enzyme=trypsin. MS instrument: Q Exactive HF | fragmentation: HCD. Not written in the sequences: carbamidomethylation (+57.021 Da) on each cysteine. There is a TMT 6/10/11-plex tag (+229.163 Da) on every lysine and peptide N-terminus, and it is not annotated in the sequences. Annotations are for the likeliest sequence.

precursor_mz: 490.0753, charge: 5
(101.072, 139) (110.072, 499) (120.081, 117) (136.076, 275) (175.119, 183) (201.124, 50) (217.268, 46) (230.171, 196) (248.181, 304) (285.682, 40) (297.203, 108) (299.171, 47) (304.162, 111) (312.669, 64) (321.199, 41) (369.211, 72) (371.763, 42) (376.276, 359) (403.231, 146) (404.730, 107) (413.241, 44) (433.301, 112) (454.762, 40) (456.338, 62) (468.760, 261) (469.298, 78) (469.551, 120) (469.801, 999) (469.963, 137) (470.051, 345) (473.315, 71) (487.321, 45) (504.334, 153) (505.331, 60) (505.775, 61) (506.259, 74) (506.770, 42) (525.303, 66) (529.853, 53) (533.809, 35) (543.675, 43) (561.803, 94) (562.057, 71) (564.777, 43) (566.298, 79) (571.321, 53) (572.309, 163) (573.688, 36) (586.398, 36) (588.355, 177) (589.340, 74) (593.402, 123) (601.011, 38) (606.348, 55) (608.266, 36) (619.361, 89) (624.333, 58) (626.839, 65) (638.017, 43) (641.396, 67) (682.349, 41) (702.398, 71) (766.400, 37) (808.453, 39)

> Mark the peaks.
[(101.07, "immonium Q"), (110.07, "immonium H"), (230.17, "intact tag"), (312.67, "b3²⁺"), (321.20, "y3²⁺"), (369.21, "b4²⁺"), (376.28, "y1"), (404.73, "b5²⁺"), (468.76, "b6²⁺"), (504.33, "y2"), (525.30, "b7²⁺"), (571.32, "y7²⁺"), (624.33, "b3"), (626.84, "y8-NH3²⁺"), (641.40, "y3"), (808.45, "b5")]

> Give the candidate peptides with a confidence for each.
EQHLAQLQQLQQMHQK (confident, 99%)

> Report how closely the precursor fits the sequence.
The m/z calculates to 490.0736, so the error is +3.5 ppm.

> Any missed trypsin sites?
Missed cleavages: none.

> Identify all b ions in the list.
b3, b4, b5, b6 and b7.

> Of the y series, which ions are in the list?
y1, y2, y3 and y7.